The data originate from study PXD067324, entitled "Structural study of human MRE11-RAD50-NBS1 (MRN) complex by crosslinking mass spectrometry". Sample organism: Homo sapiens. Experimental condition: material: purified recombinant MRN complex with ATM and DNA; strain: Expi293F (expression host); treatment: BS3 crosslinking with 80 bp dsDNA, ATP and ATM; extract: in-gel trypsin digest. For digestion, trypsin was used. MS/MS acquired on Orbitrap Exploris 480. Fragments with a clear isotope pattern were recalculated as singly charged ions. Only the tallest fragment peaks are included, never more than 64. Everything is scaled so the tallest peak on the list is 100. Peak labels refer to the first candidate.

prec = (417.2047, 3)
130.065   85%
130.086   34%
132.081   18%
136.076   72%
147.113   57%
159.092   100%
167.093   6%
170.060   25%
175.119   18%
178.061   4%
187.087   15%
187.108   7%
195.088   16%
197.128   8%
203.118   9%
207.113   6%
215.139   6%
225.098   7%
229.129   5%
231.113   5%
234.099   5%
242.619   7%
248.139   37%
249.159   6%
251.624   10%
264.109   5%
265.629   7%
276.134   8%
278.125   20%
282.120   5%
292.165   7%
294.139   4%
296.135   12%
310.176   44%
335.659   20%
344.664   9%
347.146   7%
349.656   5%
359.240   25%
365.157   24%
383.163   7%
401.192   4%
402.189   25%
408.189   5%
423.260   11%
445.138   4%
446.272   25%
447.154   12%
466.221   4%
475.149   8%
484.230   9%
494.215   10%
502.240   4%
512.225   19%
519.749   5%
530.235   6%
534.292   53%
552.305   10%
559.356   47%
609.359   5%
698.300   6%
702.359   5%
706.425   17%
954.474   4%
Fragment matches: -
Candidate: no peptide assigned